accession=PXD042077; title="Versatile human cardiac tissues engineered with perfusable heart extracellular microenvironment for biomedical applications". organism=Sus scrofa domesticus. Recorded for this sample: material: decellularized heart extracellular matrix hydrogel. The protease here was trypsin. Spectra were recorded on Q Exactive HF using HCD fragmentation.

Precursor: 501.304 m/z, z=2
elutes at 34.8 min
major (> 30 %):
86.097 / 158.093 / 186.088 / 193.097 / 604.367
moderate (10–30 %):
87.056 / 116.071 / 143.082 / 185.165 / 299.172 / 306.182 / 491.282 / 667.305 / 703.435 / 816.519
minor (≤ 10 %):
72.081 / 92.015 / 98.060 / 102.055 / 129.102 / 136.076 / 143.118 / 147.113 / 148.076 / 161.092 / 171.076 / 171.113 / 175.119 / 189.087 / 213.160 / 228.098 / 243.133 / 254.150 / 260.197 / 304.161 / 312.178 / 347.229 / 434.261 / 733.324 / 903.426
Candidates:
- (cam)-GALVLGSSLK 0.70
- none of these 0.30
Assignments: 158.093 [a2], 186.088 [b2], 86.097 [Imm-L/I], 604.367 [y6], 299.172 [b3], 703.435 [y7], 491.282 [y5], 816.519 [y8], 87.056 [a1], 185.165 [internal-LV-CO], 147.113 [y1], 143.118 [internal-LG-CO], 213.160 [internal-LV], 347.229 [y3], 260.197 [y2], 129.102 [y1-H2O], 72.081 [Imm-V], 171.113 [internal-LG], 434.261 [y4]